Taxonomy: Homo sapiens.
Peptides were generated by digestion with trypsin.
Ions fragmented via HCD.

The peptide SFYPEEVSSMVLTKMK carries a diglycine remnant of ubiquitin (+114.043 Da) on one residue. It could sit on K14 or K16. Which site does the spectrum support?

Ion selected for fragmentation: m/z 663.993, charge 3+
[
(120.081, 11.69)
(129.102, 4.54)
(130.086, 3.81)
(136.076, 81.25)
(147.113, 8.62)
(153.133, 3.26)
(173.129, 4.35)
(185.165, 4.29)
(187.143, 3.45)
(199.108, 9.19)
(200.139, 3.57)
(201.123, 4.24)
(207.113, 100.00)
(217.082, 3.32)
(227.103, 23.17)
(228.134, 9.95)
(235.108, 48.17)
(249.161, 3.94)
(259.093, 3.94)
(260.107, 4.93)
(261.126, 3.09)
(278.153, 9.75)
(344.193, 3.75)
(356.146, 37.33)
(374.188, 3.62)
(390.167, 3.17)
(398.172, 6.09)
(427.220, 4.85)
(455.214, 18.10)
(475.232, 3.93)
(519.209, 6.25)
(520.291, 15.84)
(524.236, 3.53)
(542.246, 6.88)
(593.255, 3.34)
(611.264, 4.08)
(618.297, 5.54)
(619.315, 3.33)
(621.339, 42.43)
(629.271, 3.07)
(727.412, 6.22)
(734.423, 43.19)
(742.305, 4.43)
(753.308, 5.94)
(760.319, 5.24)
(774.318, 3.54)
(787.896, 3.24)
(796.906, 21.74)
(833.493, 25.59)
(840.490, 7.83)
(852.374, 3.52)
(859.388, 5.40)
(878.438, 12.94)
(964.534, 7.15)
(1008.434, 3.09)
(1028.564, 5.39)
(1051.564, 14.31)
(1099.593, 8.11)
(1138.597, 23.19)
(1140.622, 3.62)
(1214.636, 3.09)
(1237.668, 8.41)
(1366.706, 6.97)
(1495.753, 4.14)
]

y1 at 147.113 and y2 at 278.153 can be explained by K14 but not by K16. Site = K14; peptide = SFYPEEVSSMVLTK[+114.0429]MK.

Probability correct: 0.99
Matched peaks:
ion	m/z
a2	207.113
imm(Y)	136.076
b2	235.108
y5	734.423
y4	621.339
internal-PEE	356.146
y6	833.493
y9	1138.597
internal-PE	227.103
y13²⁺	796.906
internal-PEEV	455.214
y3	520.291
y8	1051.564
y14²⁺	878.438
imm(F)	120.081
y2	278.153
internal-PE-CO	199.108
y1	147.113
y10	1237.668
y7	964.534
y11	1366.706
internal-PEEVS	542.246
internal-YPEE	519.209
b3	398.172
b6	753.308
y1-H2O	129.102
y12	1495.753
internal-EE	259.093
internal-TK[+114.0429]M	475.232
y1-NH3	130.086
internal-TK[+114.0429]	344.193
internal-K[+114.0429]M	374.188
b7	852.374
y13-H2O²⁺	787.896
internal-YPE	390.167
y2-NH3	261.126
b9-H2O	1008.434
internal-PEEVSS	629.271